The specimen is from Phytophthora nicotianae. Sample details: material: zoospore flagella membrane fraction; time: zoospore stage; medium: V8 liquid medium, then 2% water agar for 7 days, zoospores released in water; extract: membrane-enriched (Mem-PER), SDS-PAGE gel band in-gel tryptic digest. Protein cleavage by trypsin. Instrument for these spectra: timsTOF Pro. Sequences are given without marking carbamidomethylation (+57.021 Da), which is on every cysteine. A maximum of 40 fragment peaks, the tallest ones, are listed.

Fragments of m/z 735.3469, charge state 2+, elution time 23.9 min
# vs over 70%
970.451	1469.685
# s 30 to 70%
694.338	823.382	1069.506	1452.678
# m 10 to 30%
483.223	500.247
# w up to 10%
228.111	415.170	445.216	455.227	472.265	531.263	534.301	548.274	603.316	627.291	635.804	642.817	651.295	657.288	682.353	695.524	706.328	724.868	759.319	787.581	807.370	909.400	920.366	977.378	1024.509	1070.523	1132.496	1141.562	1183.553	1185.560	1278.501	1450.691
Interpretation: AGASNVFECPVYR
Certainty: confident, 99%
Chemical formula: C64H96N18O20S
Theoretical neutral mass: 1468.6769 Da
Precursor mass error: +1.6 ppm
Matched intensity: 70%
Precursor neutral mass: 1468.679 Da
Residues whose order the peaks leave open: A1-A3, P10-V11, Y12-R13
Assignments: b6-NH3 483.223; b6 500.247; y4 534.301; y10-NH3(2+) 627.291; y10(2+) 635.804; y5 694.338; b8-NH3 759.319; y6 823.382; y7 970.451; y8 1069.506; b11 1132.496; y9 1183.553; precursor 1469.685